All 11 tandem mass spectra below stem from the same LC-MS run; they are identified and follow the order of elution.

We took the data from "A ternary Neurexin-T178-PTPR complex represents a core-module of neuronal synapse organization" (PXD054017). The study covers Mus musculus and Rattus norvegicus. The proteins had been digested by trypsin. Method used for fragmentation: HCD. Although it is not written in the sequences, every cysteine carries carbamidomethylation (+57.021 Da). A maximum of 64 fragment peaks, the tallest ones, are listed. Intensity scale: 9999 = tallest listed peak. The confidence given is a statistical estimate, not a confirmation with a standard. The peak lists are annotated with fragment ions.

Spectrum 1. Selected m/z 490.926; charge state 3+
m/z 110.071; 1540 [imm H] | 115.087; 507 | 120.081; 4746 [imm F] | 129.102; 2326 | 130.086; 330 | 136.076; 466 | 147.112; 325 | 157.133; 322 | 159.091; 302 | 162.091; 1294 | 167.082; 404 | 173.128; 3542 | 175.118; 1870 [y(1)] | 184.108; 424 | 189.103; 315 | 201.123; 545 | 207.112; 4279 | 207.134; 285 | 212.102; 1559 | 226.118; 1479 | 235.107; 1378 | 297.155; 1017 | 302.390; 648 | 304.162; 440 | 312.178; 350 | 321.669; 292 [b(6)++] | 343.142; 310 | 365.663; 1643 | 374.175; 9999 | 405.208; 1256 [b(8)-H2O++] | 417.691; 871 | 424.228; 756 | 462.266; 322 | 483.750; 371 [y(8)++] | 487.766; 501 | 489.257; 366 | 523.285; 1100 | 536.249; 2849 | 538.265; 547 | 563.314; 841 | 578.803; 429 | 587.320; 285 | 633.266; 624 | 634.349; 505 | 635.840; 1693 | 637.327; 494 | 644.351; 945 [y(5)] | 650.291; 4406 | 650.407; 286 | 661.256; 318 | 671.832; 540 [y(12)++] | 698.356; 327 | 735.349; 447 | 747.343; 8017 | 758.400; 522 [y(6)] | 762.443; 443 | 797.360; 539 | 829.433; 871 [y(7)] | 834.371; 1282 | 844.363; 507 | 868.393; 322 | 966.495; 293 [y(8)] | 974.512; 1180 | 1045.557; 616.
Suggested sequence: KTGAFHANPCVLR [99%]
Modified residues: only the fixed ones; Observed mass: 1469.756 Da
Probable co-eluting peptide: TVPQAPDKATSSLR, 3+, precursor 490.94. Ions: b(2) 201.12, y(4) 462.27, y(5) 563.31, y(6) 634.35, y(7) 762.44, y(9) 974.51, y(10) 1045.56

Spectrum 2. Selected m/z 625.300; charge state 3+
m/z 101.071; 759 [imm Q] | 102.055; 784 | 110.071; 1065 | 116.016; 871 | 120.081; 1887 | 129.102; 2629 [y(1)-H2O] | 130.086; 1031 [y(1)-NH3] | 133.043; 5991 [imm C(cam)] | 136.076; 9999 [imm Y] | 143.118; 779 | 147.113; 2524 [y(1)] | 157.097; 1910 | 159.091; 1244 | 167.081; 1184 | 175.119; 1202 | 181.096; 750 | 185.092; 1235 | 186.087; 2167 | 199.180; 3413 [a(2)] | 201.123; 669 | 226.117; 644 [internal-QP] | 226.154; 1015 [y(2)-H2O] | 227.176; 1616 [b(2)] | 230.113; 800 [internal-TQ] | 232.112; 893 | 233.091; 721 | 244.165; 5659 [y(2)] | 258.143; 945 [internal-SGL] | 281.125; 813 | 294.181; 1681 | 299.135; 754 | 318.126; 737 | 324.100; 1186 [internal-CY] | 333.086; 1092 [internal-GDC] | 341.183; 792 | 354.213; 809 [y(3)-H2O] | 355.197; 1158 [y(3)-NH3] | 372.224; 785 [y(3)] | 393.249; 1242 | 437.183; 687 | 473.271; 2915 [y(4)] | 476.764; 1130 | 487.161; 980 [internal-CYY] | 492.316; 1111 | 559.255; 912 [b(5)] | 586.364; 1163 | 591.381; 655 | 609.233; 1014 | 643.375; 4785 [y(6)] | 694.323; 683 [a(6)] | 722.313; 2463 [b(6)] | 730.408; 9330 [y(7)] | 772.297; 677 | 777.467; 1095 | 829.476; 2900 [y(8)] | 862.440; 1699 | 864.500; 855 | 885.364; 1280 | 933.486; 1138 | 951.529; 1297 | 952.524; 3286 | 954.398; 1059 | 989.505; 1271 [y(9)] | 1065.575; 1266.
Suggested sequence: ILGDCYYCVSGLTQPK [99%]
Modified residues: only the fixed ones; Observed mass: 1872.878 Da

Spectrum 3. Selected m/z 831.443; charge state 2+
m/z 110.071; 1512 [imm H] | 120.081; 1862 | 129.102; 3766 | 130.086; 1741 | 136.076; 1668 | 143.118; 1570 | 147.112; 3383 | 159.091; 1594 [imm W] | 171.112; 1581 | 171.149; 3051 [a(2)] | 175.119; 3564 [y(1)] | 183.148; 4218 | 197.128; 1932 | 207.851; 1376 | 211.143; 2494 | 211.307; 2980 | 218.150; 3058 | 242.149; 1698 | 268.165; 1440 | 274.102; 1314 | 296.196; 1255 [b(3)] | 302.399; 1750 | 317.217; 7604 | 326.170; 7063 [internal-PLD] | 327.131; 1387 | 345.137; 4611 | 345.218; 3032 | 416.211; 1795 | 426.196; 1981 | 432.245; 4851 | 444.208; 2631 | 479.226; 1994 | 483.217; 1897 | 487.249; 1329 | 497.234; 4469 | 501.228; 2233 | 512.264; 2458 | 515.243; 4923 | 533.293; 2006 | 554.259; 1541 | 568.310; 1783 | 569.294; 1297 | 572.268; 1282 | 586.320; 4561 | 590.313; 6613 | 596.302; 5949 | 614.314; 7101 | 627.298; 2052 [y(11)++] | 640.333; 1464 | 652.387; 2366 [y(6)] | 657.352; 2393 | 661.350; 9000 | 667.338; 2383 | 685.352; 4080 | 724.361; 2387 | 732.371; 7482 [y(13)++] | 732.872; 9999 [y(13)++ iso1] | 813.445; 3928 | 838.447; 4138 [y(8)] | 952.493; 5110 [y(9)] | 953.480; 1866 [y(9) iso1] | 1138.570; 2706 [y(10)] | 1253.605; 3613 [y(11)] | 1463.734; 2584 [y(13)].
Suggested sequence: VVPLDWNGEGHIGLR [99%]
Modified residues: none; Observed mass: 1660.871 Da

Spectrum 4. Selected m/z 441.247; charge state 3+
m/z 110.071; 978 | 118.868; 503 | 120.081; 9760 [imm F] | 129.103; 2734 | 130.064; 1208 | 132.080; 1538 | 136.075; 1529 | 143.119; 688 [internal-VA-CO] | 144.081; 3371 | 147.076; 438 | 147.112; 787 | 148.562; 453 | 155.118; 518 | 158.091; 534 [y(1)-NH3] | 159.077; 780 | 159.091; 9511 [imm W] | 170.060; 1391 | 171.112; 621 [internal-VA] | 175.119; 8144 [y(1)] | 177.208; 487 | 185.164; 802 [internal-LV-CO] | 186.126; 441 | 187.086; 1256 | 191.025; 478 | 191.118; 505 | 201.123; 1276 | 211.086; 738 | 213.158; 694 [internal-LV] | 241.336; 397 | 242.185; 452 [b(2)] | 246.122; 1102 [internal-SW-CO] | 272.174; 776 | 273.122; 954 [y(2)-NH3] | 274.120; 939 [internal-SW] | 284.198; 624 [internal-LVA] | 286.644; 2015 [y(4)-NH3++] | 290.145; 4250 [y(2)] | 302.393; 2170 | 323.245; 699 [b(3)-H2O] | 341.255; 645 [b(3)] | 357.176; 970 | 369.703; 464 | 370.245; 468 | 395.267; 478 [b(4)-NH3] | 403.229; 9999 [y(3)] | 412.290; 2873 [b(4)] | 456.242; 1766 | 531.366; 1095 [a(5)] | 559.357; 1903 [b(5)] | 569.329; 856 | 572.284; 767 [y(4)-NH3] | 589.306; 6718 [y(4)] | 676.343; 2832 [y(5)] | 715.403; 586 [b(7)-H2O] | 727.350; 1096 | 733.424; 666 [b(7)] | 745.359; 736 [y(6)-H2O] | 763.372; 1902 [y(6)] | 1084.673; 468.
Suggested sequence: KLVAFSSWIDR [99%]
Modified residues: none; Observed mass: 1320.719 Da

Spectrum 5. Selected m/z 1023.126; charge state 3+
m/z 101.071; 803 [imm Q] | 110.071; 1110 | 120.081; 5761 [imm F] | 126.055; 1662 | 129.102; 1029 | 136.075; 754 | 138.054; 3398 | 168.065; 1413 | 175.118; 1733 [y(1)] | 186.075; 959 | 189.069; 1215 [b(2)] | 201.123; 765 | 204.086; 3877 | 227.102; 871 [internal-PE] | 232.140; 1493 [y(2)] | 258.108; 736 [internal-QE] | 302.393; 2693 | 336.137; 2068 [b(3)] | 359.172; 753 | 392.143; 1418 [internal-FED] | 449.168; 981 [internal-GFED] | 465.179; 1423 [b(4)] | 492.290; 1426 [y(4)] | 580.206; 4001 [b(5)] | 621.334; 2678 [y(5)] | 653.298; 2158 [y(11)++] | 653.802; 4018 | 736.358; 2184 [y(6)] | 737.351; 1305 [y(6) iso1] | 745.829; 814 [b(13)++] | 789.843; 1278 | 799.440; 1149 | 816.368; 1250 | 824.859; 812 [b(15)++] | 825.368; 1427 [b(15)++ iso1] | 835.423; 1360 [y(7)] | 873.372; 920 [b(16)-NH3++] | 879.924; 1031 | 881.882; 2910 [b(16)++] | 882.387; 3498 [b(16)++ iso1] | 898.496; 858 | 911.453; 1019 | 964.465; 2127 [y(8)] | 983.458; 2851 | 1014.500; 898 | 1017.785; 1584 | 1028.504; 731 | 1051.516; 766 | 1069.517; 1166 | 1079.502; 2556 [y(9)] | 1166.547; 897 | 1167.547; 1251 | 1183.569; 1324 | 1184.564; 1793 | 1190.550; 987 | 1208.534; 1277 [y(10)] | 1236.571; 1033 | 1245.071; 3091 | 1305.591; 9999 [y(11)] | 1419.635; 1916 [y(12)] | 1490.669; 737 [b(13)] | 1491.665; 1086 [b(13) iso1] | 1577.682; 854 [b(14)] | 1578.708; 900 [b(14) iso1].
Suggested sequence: MGFEDPKDKNAQESANPEDEVDEFLGR [99%]
Modified residues: none; Observed mass: 3066.356 Da

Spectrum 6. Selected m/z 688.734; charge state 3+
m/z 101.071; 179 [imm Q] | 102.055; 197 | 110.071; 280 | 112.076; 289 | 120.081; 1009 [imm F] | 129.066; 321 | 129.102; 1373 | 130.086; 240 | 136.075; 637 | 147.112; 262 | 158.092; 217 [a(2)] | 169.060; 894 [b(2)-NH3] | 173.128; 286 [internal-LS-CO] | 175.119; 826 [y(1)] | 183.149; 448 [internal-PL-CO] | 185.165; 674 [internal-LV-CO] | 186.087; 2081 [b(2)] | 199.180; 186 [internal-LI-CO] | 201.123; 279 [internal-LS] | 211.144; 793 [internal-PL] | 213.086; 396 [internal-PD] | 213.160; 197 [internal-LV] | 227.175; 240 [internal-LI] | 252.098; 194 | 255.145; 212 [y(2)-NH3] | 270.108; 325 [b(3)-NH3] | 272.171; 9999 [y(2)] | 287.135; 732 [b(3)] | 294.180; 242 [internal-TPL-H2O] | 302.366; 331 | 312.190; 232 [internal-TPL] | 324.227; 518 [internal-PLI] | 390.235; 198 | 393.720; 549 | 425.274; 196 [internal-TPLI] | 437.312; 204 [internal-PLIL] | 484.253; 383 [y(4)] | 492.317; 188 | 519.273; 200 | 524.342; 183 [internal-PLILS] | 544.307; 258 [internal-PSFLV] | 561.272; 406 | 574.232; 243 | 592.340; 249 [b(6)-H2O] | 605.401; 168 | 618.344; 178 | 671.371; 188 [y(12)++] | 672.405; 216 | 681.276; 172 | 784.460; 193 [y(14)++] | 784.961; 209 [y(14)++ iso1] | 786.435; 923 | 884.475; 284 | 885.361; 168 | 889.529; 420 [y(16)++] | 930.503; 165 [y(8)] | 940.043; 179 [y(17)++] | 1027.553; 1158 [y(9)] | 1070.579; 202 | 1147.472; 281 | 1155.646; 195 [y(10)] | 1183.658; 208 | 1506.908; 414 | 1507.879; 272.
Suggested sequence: GQTPLILSVKPSFLVPDPR [99%]
Modified residues: none; Observed mass: 2063.180 Da

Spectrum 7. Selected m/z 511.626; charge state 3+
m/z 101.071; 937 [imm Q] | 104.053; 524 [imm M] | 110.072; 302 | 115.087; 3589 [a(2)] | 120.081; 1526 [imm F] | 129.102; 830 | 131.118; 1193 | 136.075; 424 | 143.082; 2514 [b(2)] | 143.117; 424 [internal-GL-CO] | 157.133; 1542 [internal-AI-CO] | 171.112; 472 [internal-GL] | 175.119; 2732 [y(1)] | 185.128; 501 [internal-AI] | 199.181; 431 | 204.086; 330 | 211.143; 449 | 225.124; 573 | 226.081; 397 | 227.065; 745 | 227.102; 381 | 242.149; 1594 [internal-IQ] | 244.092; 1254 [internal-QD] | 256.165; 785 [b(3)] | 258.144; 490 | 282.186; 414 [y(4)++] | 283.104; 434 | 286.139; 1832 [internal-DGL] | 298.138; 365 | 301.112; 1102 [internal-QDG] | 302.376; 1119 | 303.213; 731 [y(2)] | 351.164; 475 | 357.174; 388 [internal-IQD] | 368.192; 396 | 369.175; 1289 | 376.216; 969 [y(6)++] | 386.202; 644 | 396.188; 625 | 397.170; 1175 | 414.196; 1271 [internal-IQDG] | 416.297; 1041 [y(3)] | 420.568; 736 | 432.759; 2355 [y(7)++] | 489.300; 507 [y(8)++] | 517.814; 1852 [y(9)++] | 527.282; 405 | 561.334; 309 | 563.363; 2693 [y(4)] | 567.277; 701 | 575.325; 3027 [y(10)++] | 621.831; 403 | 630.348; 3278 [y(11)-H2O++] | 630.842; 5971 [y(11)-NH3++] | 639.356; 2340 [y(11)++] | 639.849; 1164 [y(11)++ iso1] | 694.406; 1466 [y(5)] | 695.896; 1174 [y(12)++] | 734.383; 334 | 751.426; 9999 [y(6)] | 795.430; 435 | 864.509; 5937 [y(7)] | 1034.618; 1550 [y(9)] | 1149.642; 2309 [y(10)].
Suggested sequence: AAIQDGLLGMFLKR [99%]
Modified residues: none; Observed mass: 1531.856 Da

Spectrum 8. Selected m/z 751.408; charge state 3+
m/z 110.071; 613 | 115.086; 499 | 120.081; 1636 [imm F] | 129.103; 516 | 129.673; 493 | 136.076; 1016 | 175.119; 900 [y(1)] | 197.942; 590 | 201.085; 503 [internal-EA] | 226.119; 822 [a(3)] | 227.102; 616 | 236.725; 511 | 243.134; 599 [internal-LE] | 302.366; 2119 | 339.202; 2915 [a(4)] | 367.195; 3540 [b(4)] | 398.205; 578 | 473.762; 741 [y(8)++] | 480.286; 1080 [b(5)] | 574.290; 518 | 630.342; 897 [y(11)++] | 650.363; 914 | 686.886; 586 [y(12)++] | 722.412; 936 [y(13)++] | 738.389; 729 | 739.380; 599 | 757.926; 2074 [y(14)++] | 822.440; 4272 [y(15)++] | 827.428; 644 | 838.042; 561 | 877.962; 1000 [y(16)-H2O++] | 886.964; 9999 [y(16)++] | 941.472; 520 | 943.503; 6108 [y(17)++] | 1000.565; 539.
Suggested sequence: (-17.03)-QAALLEEAALLAERFPAQATR [90%]
Modified residues: cyclisation to pyroglutamate on the N-terminus; Observed mass: 2251.202 Da

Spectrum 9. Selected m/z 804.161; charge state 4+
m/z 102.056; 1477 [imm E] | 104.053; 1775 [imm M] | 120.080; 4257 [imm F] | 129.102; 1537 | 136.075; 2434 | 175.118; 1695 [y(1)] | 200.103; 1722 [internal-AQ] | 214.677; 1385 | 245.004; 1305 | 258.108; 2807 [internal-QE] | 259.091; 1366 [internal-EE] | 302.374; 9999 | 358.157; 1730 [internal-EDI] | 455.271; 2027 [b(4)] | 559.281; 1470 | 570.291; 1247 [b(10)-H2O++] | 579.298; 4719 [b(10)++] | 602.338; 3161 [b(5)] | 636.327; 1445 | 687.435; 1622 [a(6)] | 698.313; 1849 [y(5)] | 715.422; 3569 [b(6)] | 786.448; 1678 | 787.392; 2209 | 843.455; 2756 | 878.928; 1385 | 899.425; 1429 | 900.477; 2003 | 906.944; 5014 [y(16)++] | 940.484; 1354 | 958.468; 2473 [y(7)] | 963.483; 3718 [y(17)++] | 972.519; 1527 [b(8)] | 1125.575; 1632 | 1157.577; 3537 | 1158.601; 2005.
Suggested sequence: RGIQFLQEQGMLGAAVEDIAQFLHQEER [90%]
Modified residues: none; Observed mass: 3212.615 Da

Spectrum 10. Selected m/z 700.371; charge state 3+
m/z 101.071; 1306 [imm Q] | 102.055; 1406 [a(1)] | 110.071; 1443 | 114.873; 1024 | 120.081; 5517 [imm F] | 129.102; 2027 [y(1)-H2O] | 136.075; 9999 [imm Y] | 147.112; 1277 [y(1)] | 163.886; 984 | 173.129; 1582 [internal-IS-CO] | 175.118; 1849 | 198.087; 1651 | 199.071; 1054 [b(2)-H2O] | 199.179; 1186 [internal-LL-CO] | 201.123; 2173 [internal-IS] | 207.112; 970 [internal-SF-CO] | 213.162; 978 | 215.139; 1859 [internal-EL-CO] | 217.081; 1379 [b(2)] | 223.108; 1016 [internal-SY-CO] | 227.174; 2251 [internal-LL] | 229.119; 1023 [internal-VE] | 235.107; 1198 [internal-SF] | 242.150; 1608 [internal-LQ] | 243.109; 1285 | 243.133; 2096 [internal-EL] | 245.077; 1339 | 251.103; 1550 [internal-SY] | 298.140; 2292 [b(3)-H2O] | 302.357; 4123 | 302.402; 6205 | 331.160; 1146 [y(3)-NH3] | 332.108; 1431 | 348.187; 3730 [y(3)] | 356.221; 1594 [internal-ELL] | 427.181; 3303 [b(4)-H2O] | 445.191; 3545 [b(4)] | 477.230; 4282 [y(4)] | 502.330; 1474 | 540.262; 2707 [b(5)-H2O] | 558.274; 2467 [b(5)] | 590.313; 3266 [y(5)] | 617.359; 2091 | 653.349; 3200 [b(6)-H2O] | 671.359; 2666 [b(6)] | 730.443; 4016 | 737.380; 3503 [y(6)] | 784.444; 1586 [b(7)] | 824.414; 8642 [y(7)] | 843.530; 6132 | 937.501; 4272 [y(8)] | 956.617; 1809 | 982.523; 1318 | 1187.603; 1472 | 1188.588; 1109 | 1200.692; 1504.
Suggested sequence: ESVELLLQSYISFIENSK [99%]
Modified residues: none; Observed mass: 2098.091 Da

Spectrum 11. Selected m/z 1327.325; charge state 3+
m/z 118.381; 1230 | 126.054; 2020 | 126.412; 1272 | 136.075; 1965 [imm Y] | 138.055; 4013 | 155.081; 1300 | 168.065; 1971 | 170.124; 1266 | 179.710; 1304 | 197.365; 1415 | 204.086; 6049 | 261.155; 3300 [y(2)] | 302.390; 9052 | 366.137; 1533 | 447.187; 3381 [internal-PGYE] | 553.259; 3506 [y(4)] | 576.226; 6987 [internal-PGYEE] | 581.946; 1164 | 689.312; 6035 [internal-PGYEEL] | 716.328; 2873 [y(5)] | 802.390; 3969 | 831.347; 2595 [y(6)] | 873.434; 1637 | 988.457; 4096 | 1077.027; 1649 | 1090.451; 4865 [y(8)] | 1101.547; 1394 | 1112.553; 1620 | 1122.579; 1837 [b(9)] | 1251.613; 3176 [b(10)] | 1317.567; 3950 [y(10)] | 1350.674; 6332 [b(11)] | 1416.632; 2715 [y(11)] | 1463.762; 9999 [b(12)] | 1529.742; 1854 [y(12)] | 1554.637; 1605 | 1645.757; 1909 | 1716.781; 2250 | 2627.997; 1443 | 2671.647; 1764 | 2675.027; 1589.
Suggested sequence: ITQCLHQQLEVIPGYEELLADIVNICVDYYENK [90%]
Modified residues: only the fixed ones; Observed mass: 3978.953 Da